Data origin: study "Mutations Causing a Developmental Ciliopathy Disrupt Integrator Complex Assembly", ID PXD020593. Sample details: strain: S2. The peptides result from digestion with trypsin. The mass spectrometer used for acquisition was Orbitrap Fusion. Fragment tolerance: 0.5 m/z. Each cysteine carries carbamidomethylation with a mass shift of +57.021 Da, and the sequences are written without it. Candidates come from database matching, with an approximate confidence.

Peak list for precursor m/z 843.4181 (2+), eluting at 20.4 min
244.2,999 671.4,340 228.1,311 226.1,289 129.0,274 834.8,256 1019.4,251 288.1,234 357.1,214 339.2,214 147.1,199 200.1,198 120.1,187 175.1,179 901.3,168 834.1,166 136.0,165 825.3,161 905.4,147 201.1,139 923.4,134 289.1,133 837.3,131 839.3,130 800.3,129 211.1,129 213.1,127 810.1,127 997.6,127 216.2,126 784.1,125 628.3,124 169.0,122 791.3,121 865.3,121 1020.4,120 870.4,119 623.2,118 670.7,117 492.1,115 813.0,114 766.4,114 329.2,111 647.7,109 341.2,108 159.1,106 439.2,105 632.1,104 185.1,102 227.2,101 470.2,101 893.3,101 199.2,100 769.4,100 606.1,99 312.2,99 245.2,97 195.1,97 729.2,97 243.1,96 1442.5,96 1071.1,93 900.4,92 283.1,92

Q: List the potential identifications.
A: EVQYFNNYLRDPK (confidence 99%)

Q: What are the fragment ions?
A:
120.1  Imm-F
129.0  y1-H2O
136.0  Imm-Y
147.1  y1
211.1  b2-H2O
226.1  y2-H2O
244.2  y2
329.2  a3
339.2  b3-H2O
341.2  y3-H2O
357.1  b3
628.3  y5
791.3  y6
905.4  y7
1019.4  y8
1020.4  y8 iso1
1442.5  b11

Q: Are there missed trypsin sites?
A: The enzyme failed to cut after R10, giving a count of 1.

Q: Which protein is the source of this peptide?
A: Serrate RNA effector molecule homolog (Ars2, Q9V9K7, Drosophila melanogaster), residues 845 to 857 (other genes whose proteins hold it: 1).